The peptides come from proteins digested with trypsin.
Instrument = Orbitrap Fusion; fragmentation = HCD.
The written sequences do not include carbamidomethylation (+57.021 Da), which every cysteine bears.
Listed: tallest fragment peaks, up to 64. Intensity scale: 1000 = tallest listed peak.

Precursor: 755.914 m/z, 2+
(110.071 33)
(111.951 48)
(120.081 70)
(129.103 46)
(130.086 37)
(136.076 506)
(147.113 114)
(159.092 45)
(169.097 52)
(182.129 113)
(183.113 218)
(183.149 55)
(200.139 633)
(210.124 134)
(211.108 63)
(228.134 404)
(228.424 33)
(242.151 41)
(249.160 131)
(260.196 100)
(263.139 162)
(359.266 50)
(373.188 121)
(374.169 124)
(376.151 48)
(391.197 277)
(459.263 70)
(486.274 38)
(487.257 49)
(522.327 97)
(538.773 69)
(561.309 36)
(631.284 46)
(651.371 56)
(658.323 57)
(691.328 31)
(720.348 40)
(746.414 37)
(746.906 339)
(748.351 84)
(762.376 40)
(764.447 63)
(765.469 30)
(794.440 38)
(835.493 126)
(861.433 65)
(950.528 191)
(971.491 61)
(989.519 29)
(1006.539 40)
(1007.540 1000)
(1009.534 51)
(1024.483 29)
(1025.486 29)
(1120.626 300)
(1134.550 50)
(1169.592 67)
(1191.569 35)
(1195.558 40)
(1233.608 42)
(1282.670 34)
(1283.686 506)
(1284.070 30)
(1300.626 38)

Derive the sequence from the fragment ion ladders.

The precursor ion (m/z 755.914, charge 2+) has a neutral mass of 1509.813 Da.

Reading the y ions from the C-terminus, with water plus a proton (19.018) as the start:
y1 147.113: +128.095 = K
y2 260.196: +113.083 = L/I
y3 359.266: +99.070 = V
y4 522.327: +163.061 = Y
y5 651.371: +129.044 = E
y7 835.493: +184.122 = possibly A + L/I
y8 950.528: +115.035 = perhaps D
y9 1007.540: +57.012 = G
y10 1120.626: +113.086 = L/I
y11 1283.686: +163.060 = Y
Beyond the last y ion, up to the whole peptide (MH+): 227.13 = possibly A + R, or L/I + N, or Q + V

Beginning at a proton (1.007), read the b ions from the N-terminus:
b2 228.134: +227.127 = possibly A + R, or L/I + N, or Q + V
b3 391.197: +163.063 = Y

These steps get as far as [gap 227.127]YLG[gap 115.035][gap 184.122]EYVLK, leaving the gaps open. Any L could be I.

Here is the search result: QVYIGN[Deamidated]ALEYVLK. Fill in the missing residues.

227.127: QV, 227.127 by calculation
115.035: N[Deamidated], 115.027 by calculation
184.122: AL, 184.121 by calculation
Its calculated mass is 1509.808 Da, and the precursor gives 1509.813.

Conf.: 99%
Annotation:
147.113: y(1)
260.196: y(2)
359.266: y(3)
522.327: y(4)
651.371: y(5)
835.493: y(7)
950.528: y(8)
1007.540: y(9)
1120.626: y(10)
1283.686: y(11)
228.134: b(2)
391.197: b(3)
129.103: y(1)-H2O
130.086: y(1)-NH3
210.124: b(2)-H2O
211.108: b(2)-NH3
373.188: b(3)-H2O
374.169: b(3)-NH3
486.274: b(4)-H2O
487.257: b(4)-NH3
658.323: b(6)-H2O
971.491: b(9)-H2O
1134.550: b(10)-H2O
1233.608: b(11)-H2O
200.139: a(2)
746.906: prec-H2O++
263.139: internal-VY
136.076: imm Y